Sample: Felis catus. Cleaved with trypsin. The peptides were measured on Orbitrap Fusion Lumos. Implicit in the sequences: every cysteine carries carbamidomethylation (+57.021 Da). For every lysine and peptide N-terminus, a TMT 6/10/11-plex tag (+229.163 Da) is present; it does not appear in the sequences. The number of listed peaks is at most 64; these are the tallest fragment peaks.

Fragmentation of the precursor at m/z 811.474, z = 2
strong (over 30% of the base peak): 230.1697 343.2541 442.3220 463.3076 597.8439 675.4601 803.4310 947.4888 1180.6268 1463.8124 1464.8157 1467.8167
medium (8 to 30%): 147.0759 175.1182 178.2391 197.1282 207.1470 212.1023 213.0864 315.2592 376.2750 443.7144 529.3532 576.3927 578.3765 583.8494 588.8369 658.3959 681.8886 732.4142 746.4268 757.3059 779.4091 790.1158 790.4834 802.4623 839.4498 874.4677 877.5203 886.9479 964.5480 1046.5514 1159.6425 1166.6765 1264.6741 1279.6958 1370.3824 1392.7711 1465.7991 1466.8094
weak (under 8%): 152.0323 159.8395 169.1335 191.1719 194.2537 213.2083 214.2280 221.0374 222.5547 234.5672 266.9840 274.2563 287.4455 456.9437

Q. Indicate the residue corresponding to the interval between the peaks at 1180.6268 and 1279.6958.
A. Observed difference: 99.0690. Matching residue: valine (V). Residue mass: 99.0684.

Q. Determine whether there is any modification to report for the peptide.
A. No modifications to list.

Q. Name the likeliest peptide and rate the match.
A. LVSESSDVLSK
Conf.: 0.99

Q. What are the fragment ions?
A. 376.2750: y(1), 463.3076: y(2), 576.3927: y(3), 675.4601: y(4), 790.4834: y(5), 877.5203: y(6), 964.5480: y(7), 1180.6268: y(9), 1279.6958: y(10), 343.2541: b(1), 442.3220: b(2), 529.3532: b(3), 658.3959: b(4), 947.4888: b(7), 1046.5514: b(8), 1159.6425: b(9), 315.2592: a(1), 802.4623: precursor-H2O++, 230.1697: intact tag

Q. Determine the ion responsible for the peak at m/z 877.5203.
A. At m/z 877.5203 the ion is y(6), which denotes the last 6 residues (SDVLSK), charge 1+.

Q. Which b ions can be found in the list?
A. b1, b2, b3, b4, b7, b8 and b9.